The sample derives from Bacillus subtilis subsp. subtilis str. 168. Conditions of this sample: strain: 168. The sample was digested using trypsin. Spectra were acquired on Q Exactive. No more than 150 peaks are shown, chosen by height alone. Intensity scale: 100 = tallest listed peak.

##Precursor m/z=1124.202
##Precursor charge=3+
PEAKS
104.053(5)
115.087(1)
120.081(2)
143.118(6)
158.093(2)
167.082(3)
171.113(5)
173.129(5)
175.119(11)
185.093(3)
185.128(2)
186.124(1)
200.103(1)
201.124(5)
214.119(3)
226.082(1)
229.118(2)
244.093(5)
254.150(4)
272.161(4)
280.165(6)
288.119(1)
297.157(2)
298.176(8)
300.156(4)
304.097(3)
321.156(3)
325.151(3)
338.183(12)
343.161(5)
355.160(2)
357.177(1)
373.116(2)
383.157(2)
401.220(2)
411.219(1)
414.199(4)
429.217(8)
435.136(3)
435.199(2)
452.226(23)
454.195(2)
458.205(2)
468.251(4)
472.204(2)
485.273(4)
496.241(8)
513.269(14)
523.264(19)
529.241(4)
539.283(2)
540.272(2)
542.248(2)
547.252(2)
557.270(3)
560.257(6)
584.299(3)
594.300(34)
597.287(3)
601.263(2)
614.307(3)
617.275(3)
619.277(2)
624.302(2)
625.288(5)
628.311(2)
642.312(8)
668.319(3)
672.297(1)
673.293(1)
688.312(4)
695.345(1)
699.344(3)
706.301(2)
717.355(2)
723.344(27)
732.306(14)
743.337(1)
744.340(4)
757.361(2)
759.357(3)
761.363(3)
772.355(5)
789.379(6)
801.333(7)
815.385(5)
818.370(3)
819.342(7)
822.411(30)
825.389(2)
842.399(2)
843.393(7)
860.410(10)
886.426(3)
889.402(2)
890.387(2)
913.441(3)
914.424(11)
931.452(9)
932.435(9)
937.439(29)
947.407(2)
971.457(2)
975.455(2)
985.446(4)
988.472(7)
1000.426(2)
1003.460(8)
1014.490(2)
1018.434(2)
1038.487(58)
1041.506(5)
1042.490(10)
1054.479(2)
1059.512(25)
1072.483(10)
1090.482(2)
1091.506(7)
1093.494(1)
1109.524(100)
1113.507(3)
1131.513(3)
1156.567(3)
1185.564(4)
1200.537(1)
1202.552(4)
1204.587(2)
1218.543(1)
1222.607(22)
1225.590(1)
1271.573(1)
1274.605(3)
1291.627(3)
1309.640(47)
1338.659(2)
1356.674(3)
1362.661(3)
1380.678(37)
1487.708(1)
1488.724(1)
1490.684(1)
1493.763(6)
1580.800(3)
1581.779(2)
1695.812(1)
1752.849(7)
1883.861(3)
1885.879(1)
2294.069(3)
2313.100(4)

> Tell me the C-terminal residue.
Arginine [R].

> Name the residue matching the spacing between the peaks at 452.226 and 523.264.
It works out to 71.038, which fits alanine (A) (residue mass 71.037).

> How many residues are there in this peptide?
Number of residues: 33.

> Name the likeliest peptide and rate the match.
GIENVEFAAGAPSLMMGDSLASIATDVEAANYR
P(correct): 99%

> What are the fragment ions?
- M immonium, 104.053
- F immonium, 120.081
- a2, 143.118
- y1-NH3, 158.093
- internal PS-H2O, 167.082
- b2, 171.113
- internal SL-CO, 173.129
- y1, 175.119
- internal PS, 185.093
- internal LA, 185.128
- internal NV-CO, 186.124
- internal AAG, 200.103
- internal SL, 201.124
- internal NV, 214.119
- internal EN-H2O, 226.082
- internal VE, 229.118
- internal EN, 244.093
- a3, 272.161
- internal PSL-H2O, 280.165
- internal ATD, 288.119
- internal AGAP, 297.157
- internal PSL, 298.176
- b3, 300.156
- internal MGD, 304.097
- y2-NH3, 321.156
- internal ENV-H2O, 325.151
- y2, 338.183
- internal ENV, 343.161
- internal IEN, 357.177
- b4, 414.199
- internal PSLM, 429.217
- internal MMGD, 435.136
- y3-NH3, 435.199
- y3, 452.226
- internal ENVE, 472.204
- a5, 485.273
- b5-NH3, 496.241
- b5, 513.269
- y4, 523.264
- internal PSLMM, 560.257
- y5, 594.300
- internal PSLMMG, 617.275
- b6-H2O, 624.302
- b6-NH3, 625.288
- b6, 642.312
- y6, 723.344
- b7-NH3, 772.355
- b7, 789.379
- y7, 822.411
- b8-H2O, 842.399
- b8-NH3, 843.393
- b8, 860.410
- b9-H2O, 913.441
- b9-NH3, 914.424
- b9, 931.452
- y8, 937.439
- b10-NH3, 971.457
- b10, 988.472
- y9, 1038.487
- b11-H2O, 1041.506
- b11-NH3, 1042.490
- b11, 1059.512
- y10-H2O, 1091.506
- y10, 1109.524
- b12, 1156.567
- y11-H2O, 1204.587
- y11, 1222.607
- b13-H2O, 1225.590
- y26++, 1291.627
- y12, 1309.640
- b14, 1356.674
- y13-H2O, 1362.661
- y13, 1380.678
- y14, 1493.763
- y15, 1580.800
- y16, 1695.812
- y17, 1752.849
- y22-H2O, 2294.069